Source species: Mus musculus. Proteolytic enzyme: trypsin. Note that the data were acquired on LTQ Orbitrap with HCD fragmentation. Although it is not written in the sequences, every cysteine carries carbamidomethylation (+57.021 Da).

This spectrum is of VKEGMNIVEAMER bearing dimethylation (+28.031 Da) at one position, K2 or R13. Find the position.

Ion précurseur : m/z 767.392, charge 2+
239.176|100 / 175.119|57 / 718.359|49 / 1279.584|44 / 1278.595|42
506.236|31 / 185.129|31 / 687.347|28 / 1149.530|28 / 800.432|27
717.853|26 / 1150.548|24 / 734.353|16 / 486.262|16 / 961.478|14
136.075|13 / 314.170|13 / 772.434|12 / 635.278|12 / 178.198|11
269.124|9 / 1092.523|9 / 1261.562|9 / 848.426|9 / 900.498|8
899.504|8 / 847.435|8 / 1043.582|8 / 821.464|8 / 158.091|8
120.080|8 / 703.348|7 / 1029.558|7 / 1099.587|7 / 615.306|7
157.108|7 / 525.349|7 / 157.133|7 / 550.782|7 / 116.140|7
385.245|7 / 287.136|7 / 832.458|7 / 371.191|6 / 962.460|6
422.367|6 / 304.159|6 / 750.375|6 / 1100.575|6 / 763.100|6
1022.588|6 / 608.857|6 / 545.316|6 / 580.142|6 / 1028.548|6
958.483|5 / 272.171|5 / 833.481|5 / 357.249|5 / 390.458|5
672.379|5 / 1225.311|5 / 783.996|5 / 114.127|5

The site that agrees with y1 at 175.119, y4 at 506.236 and y11 at 1278.595 is K2 and not R13. The modification is located at K2, i.e. VK[Dimethyl]EGMNIVEAMER.

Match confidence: 0.90
Fragment ions:
| m/z | ion |
|---|---|
| 157.108 | y1-H2O |
| 158.091 | y1-NH3 |
| 175.119 | y1 |
| 239.176 | b2-NH3 |
| 287.136 | y2-NH3 |
| 304.159 | y2 |
| 357.249 | a3 |
| 385.245 | b3 |
| 506.236 | y4 |
| 635.278 | y5 |
| 687.347 | b6 |
| 717.853 | y12++ |
| 734.353 | y6 |
| 772.434 | a7 |
| 800.432 | b7 |
| 847.435 | y7 |
| 899.504 | b8 |
| 961.478 | y8 |
| 1028.548 | b9 |
| 1092.523 | y9 |
| 1099.587 | b10 |
| 1149.530 | y10 |
| 1261.562 | y11-NH3 |
| 1278.595 | y11 |